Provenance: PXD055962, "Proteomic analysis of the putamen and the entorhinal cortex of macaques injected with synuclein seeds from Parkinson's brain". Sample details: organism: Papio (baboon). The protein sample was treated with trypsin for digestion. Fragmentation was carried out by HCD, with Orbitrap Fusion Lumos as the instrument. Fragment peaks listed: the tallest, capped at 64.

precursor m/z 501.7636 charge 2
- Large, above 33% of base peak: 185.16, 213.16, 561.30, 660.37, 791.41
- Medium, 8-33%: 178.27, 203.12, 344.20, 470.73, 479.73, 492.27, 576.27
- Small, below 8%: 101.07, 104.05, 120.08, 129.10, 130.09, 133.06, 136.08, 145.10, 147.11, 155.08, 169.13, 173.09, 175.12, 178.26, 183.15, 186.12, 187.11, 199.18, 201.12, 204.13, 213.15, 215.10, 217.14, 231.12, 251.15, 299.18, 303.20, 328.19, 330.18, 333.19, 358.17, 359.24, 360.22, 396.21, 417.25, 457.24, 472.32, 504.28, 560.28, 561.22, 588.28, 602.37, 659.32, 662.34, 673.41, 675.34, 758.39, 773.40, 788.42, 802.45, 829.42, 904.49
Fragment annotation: {"175.12": "y1", "187.11": "a2", "215.10": "b2", "328.19": "b3", "333.19": "y3", "576.27": "y6", "675.34": "y7", "788.42": "y8"}
Call: DVLVGADSAR [0.90]
Formula: C41H71N13O16; Calculated monoisotopic mass: 1001.5142 Da; Intensity explained: 10%; Bonds covered: 5 of 9; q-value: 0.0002; Source protein: Synaptogyrin (SYNGR2, A0A096NT64); Observed mass: 1001.513 Da; Residues whose order the peaks leave open: D1-V2, G5-D7, S8-A9
Another precursor seems to contribute: VIMVGSGGVGK, 2+, precursor 502.28. Ions: y1 147.11, y2 204.13, b2 213.16, y3 303.20, b3 344.20, y4 360.22, y5 417.25, y6 504.28, y7 561.30, y8 660.37, y9 791.41, y10 904.49